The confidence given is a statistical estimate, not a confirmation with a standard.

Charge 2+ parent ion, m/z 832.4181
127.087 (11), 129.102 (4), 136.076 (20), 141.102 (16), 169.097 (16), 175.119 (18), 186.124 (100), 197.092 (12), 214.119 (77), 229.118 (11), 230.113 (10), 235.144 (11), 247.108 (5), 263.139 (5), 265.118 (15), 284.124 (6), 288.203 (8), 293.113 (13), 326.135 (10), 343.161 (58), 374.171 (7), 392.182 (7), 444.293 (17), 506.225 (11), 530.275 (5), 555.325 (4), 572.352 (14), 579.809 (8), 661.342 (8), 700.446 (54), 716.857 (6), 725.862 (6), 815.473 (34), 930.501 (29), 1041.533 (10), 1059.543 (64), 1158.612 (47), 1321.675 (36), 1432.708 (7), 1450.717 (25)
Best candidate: NVEYVEDDKQGVLR
Estimated probability: 0.99
Mods: none | Theoretical neutral mass: 1662.8213 Da | Precursor error: +0.2 ppm | Protein's organism: Staphylococcus aureus | Measured neutral mass: 1662.822 Da | Order not shown by the fragments: N1-V2, G11-V12
Labelled peaks: 186.124 [a2+] | 214.119 [b2+] | 1059.543 [y9+] | 343.161 [b3+] | 700.446 [y6+] | 1158.612 [y10+] | 1321.675 [y11+] | 815.473 [y7+] | 930.501 [y8+] | 1450.717 [y12+] | 136.076 [Imm-Y] | 175.119 [y1+] | 444.293 [y4+] | 265.118 [internal EY-CO] | 572.352 [y5+] | 293.113 [internal EY] | 197.092 [b2-NH3+] | 506.225 [b4+] | 229.118 [internal VE] | 235.144 [internal YV-CO] | 326.135 [b3-NH3+] | 1041.533 [y9-H2O+] | 288.203 [y2+] | 579.809 [y10++] | 661.342 [y11++] | 392.182 [internal VEY] | 1432.708 [y12-H2O+] | 374.171 [internal VEY-H2O] | 716.857 [y12-H2O++] | 725.862 [y12++] | 530.275 [y9++] | 263.139 [internal YV] | 555.325 [y5-NH3+]

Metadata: The origin of the sample is Staphylococcus aureus. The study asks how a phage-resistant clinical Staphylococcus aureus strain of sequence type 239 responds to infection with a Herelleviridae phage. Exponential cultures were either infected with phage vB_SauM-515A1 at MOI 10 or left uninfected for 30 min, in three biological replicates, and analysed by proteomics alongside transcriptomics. Digestion enzyme: trypsin. The peptides were measured on Q Exactive HF.